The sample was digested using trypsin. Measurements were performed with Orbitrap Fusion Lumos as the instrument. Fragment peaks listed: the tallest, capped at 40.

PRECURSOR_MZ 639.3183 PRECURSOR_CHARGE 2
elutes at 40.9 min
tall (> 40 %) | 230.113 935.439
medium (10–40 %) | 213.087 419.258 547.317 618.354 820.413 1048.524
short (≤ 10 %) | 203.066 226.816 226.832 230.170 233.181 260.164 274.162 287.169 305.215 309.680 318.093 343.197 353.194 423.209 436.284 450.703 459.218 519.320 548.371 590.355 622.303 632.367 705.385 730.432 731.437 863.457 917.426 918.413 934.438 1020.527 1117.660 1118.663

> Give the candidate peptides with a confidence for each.
(+304.21)-NQASN(+0.98)DLPN
Estimated confidence: 99%

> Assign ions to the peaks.
mz,ion
935.439,b6
230.113,y2
547.317,b2
618.354,b3
1048.524,b7
213.087,y2-NH3
419.258,b1
820.413,b5
1020.527,a7
918.413,b6-NH3
705.385,b4
318.093,int. SN(+0.98)D
590.355,a3
917.426,b6-H2O
519.320,a2
305.215,intact tag
203.066,int. SN(+0.98)
343.197,y3

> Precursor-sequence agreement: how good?
The theoretical value, m/z 639.3183, yields a relative error of 0.0 ppm.

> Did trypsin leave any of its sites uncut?
The peptide contains none.